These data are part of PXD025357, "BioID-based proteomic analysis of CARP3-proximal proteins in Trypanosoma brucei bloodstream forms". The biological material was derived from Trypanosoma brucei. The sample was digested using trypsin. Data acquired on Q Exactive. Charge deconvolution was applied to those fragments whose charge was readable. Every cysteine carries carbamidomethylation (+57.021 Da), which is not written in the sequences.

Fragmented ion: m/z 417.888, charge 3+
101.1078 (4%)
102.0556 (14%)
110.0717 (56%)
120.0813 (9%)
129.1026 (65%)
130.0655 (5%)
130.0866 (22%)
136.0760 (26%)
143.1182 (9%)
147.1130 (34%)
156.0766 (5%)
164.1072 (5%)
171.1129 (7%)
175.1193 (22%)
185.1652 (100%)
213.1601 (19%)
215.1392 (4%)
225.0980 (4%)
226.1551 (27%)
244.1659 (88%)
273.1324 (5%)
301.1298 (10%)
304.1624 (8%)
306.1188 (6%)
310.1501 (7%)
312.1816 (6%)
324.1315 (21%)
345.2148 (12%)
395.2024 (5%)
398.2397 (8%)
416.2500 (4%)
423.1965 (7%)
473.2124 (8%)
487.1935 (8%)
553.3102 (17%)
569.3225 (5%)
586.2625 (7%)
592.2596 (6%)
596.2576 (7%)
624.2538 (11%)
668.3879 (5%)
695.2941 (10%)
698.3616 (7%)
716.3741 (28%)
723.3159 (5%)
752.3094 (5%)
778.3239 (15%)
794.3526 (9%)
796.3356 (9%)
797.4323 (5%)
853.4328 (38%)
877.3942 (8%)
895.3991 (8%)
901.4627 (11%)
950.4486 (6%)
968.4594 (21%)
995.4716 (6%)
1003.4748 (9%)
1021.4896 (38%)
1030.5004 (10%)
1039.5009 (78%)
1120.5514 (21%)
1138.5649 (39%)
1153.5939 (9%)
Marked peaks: 147.11 -> y1+, 244.17 -> y2+, 345.21 -> y3+, 416.25 -> y4+, 553.31 -> y5+, 716.37 -> y6+, 853.43 -> y7+, 968.46 -> y8+, 1039.50 -> y9+, 1138.56 -> y10+, 213.16 -> b2+, 129.10 -> y1-H2O+, 130.09 -> y1-NH3+, 226.16 -> y2-H2O+, 164.11 -> y3-H2O++, 398.24 -> y4-H2O+, 698.36 -> y6-H2O+, 950.45 -> y8-H2O+, 1021.49 -> y9-H2O+, 1120.55 -> y10-H2O+, 185.17 -> a2+, 143.12 -> int VA-CO, 171.11 -> int VA, 273.13 -> int HY-CO, 301.13 -> int HY, 310.15 -> int HAT, 324.13 -> int ADH, 423.20 -> int VADH, 473.21 -> int YHAT, 487.19 -> int ADHY, 101.11 -> immonium K, 110.07 -> immonium H, 136.08 -> immonium Y
First choice: IVADHYHATPK
How sure: 99%
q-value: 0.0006; Source protein: Peptidase M20/M25/M40, putative (Tb06.28F21.350, Q581E8); Location: 461-471; Protein's organism: Trypanosoma brucei; Precursor neutral mass: 1250.642 Da; Residues the ladder does not order: none